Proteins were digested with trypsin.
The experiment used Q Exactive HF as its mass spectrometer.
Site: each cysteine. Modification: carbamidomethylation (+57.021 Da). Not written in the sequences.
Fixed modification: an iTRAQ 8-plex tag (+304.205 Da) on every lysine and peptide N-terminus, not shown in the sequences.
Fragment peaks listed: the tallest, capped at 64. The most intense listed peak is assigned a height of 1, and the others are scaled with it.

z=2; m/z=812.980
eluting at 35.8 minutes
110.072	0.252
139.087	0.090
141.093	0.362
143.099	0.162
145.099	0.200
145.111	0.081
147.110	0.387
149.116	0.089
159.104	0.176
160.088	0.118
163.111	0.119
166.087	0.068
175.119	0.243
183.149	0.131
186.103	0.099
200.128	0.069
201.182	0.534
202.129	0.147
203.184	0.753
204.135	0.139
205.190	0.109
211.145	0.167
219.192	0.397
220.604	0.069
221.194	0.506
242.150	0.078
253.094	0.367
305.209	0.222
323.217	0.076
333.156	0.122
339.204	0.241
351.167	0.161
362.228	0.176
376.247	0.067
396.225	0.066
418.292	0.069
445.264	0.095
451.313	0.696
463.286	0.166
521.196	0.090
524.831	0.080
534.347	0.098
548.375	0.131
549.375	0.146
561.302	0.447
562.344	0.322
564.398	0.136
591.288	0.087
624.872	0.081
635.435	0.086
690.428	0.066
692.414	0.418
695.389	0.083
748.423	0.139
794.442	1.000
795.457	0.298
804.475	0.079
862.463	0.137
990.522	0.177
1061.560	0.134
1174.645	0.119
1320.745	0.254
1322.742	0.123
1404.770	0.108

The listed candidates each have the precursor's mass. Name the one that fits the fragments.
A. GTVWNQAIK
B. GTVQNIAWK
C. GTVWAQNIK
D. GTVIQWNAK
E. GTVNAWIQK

GTVWNQAIK (A). b and y ions matched: 10 for A, 5 for B, 8 for C, 5 for D and 5 for E.

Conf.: confident
Matched peaks:
| m/z | ion |
|---|---|
| 305.209 | cleaved tag |
| 362.228 | b1 |
| 445.264 | b2-H2O |
| 451.313 | y1 |
| 534.347 | a3 |
| 562.344 | b3 |
| 564.398 | y2 |
| 635.435 | y3 |
| 748.423 | b4 |
| 804.475 | parent-NH3(2+) |
| 862.463 | b5 |
| 990.522 | b6 |
| 1061.560 | b7 |
| 1174.645 | b8 |